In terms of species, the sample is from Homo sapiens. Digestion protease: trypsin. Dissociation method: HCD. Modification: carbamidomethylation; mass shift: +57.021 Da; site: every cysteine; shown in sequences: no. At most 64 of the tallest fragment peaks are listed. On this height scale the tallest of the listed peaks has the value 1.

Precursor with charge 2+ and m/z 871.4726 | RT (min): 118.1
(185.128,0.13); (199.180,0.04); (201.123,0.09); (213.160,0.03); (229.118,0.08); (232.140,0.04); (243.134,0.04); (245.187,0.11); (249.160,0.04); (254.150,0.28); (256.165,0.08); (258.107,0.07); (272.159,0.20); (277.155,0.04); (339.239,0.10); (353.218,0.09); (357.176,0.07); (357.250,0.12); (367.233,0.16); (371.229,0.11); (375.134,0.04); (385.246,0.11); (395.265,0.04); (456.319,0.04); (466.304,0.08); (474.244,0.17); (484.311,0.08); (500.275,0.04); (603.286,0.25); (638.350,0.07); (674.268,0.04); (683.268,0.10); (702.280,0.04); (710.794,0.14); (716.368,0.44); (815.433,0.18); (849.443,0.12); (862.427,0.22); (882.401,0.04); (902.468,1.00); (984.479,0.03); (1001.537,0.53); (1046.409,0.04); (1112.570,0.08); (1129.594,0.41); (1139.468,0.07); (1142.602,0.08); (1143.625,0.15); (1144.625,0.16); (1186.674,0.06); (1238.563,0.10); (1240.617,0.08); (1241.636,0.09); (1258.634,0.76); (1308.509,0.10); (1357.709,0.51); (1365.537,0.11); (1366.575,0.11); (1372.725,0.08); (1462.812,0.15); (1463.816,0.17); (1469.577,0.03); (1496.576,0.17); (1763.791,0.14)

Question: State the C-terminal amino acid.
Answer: Arginine, symbol R.

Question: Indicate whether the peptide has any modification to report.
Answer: Yes, as follows: deamidation on Q12.

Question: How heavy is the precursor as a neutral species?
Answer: 1740.931 Da = 2 × (m/z − 1.00728).

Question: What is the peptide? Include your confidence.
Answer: LASIVEQVSVLQ[+0.9840]NQGR (prob. 0.95)

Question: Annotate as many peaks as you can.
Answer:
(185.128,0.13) b2; (199.180,0.04) none; (201.123,0.09) internal SI; (213.160,0.03) internal IV; (229.118,0.08) internal VE; (232.140,0.04) y2; (243.134,0.04) internal LQ[+0.9840]; (245.187,0.11) none; (249.160,0.04) none; (254.150,0.28) b3-H2O; (256.165,0.08) none; (258.107,0.07) internal EQ; (272.159,0.20) b3; (277.155,0.04) none; (339.239,0.10) none; (353.218,0.09) none; (357.176,0.07) internal VEQ; (357.250,0.12) a4; (367.233,0.16) b4-H2O; (371.229,0.11) internal ASIV; (375.134,0.04) none; (385.246,0.11) b4; (395.265,0.04) none; (456.319,0.04) a5; (466.304,0.08) b5-H2O; (474.244,0.17) y4; (484.311,0.08) b5; (500.275,0.04) none; (603.286,0.25) y5; (638.350,0.07) none; (674.268,0.04) none; (683.268,0.10) none; (702.280,0.04) none; (710.794,0.14) none; (716.368,0.44) y6; (815.433,0.18) y7; (849.443,0.12) none; (862.427,0.22) none; (882.401,0.04) none; (902.468,1.00) y8; (984.479,0.03) none; (1001.537,0.53) y9; (1046.409,0.04) none; (1112.570,0.08) y10-NH3; (1129.594,0.41) y10; (1139.468,0.07) none; (1142.602,0.08) none; (1143.625,0.15) none; (1144.625,0.16) none; (1186.674,0.06) none; (1238.563,0.10) none; (1240.617,0.08) y11-H2O; (1241.636,0.09) none; (1258.634,0.76) y11; (1308.509,0.10) none; (1357.709,0.51) y12; (1365.537,0.11) none; (1366.575,0.11) none; (1372.725,0.08) none; (1462.812,0.15) none; (1463.816,0.17) none; (1469.577,0.03) none; (1496.576,0.17) none; (1763.791,0.14) none

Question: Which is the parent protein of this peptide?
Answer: Delta-1-pyrroline-5-carboxylate synthase (ALDH18A1, P54886), residues 95 to 110.

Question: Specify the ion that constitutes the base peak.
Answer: m/z 902.468 represents y8, namely the last 8 residues (SVLQNQGR), charge 1+.